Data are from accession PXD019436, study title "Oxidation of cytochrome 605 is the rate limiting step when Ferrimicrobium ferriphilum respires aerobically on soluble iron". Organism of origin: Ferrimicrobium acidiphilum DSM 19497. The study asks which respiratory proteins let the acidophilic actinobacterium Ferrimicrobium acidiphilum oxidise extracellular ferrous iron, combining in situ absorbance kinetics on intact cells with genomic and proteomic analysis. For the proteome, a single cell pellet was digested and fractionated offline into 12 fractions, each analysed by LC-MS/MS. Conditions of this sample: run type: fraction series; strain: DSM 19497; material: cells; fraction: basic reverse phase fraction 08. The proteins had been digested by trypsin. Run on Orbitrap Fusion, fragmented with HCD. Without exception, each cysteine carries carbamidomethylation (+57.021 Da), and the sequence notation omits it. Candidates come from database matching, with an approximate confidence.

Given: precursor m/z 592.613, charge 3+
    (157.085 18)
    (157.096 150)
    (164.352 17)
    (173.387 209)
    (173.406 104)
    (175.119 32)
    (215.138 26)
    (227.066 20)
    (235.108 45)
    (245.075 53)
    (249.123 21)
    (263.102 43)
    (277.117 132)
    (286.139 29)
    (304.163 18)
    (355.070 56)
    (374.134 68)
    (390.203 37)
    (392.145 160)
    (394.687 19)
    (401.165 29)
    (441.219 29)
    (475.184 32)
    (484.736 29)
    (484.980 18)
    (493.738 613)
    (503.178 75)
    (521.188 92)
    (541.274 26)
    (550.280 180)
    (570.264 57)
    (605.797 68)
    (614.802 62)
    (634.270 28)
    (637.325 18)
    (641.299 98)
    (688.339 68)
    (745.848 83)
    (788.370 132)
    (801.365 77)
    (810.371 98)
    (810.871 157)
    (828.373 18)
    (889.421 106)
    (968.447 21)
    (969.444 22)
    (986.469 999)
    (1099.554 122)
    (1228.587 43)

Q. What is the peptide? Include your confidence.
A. GVEDFELPTFAEHQ[+0.9840]R
ID confidence: 99%

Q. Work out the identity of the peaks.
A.
157.096 b2
175.119 y1
227.066 int(ED-H2O)
235.108 int(DF-CO)
245.075 int(ED)
249.123 int(TF)
263.102 int(DF)
277.117 y4-NH3++
286.139 b3
304.163 y2
374.134 int(EDF-H2O)
390.203 int(FEL)
392.145 int(EDF)
394.687 y6++
401.165 b4
441.219 y3
484.736 y8-H2O++
493.738 y8++
521.188 int(EDFE)
541.274 y9-H2O++
550.280 y9++
570.264 y4
605.797 y10-H2O++
614.802 y10++
641.299 y5
688.339 y11++
745.848 y12++
788.370 y6
801.365 b14++
810.371 y13++
810.871 y13++ 13C
889.421 y7
968.447 y8-H2O
969.444 y8-NH3
986.469 y8
1099.554 y9
1228.587 y10

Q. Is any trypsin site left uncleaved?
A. Zero.

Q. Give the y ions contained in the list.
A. y1, y2, y3, y4, y5, y6, y7, y8, y9, y10, y11, y12 and y13.

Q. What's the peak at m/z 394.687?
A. m/z: 394.687 | Ion: y6++ | Description: the last 6 residues (FAEHQR), charge 2+